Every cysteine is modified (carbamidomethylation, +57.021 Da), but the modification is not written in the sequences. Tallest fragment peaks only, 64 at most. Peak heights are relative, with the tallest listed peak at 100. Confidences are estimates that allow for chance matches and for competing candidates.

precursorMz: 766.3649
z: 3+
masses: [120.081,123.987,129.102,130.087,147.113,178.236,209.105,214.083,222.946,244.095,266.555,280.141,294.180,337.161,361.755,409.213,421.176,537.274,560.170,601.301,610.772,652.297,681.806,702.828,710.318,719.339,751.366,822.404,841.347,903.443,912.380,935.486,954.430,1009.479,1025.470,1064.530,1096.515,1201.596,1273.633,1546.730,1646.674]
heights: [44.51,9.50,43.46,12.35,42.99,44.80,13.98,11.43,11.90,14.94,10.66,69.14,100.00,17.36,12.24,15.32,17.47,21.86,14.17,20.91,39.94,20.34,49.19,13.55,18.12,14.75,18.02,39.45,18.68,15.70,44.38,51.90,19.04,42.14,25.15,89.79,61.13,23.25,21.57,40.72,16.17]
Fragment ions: 147.113 y1+; 294.180 y2+; 409.213 y3+; 537.274 y4+; 652.297 y5+; 751.366 y6+; 822.404 y7+; 935.486 y8+; 1064.530 y9+; 1201.596 y10+; 601.301 y10++; 1009.479 y18++; 280.141 b3+; 337.161 b4+; 710.318 b7+; 841.347 b8+; 421.176 b8++; 912.380 b9+; 1025.470 b10+; 1096.515 b11+; 681.806 b13++; 1546.730 b15+; 129.102 y1-H2O+; 130.087 y1-NH3+; 209.105 internal-AH; 244.095 internal-DQ; 120.081 imm F
Candidate: AAHGMQNMALAHEIAVDQDFK
Estimated probability: 99%
Theoretical neutral mass: 2296.0729 Da
Precursor mass error: -0.0 ppm
Explained intensity: 79%
Backbone bonds with an ion: 16 of 20
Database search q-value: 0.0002
Organism: Spodoptera frugiperda
Observed mass: 2296.073 Da
Stretches of unproven order: A1-H3, M5-N7

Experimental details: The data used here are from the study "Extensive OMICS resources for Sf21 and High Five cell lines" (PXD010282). Species in the dataset: Spodoptera frugiperda and Trichoplusia ni. Recorded for this sample: strain: High Five; material: cells; extract: tryptic peptides, high pH reversed-phase prefractionated; method: MaxQuant Andromeda peak list, HCD FTMS. Proteins were digested with trypsin. Fragment peaks have been charge-reduced to 1+ wherever their charge could be determined.